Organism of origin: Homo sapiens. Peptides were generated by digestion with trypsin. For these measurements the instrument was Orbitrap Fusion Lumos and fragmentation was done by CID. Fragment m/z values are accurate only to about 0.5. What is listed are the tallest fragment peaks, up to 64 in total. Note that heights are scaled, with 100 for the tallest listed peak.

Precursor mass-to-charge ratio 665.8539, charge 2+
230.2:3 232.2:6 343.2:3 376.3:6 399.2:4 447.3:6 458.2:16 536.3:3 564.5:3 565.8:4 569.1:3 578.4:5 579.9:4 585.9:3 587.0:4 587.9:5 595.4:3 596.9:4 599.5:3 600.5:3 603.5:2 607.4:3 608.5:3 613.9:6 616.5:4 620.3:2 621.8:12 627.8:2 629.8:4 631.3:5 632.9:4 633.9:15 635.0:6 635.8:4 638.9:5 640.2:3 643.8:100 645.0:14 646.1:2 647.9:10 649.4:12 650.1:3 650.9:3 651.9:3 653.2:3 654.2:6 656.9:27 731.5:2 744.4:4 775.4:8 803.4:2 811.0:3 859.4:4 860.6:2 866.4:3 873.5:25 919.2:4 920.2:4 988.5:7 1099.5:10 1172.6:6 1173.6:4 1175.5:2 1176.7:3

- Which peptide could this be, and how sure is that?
  (tmt)-IC(cam)QLEPEGR (prob. 95%)

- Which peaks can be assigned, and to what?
  232.2 [y2]; 458.2 [y4]; 988.5 [y8]; 343.2 [b1]; 631.3 [b3]; 744.4 [b4]; 873.5 [b5]; 1099.5 [b7]; 656.9 [precursor-18(2+)]

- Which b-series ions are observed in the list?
  b1, b3, b4, b5 and b7.

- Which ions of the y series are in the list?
  y2, y4 and y8.

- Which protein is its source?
  Nesprin-3 (SYNE3, Q6ZMZ3), residues 50 to 58.

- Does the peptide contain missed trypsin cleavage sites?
  None.